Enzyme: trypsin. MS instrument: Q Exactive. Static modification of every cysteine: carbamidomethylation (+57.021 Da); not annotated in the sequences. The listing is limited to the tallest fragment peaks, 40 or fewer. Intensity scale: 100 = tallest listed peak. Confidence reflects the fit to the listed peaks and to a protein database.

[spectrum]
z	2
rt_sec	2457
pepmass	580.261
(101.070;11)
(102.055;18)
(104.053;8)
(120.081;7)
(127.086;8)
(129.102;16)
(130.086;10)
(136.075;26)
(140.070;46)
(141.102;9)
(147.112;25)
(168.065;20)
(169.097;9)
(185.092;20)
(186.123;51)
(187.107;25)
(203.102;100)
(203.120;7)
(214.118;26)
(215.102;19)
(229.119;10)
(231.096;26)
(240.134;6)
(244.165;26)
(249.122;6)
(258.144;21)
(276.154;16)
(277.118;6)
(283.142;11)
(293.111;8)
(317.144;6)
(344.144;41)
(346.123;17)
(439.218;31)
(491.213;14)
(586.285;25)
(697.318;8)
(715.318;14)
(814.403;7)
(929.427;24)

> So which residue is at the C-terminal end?
Residue: lysine (K).

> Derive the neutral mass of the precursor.
Computed: 1158.507 Da. Method: (m/z − 1.00728) × 2.

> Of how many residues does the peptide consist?
Its length is 9 residues.

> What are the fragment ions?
{"y1": 147.112, "y2": 276.154, "y3": 439.218, "y4": 586.285, "y6": 814.403, "y7": 929.427, "b2": 231.096, "b3": 346.123, "y1-H2O": 129.102, "y1-NH3": 130.086, "y2-H2O": 258.144, "y5-H2O": 697.318, "a2": 203.102, "int(DV-CO)": 187.107, "int(DV)": 215.102, "int(VE)": 229.119, "int(EF-CO)": 249.122, "int(EF)": 277.118, "int(YE)": 293.111, "int(EDV)": 344.144, "int(DVEF)": 491.213, "imm. E": 102.055, "imm. F": 120.081, "imm. Y": 136.075}

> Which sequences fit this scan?
* TEDVEFYEK | high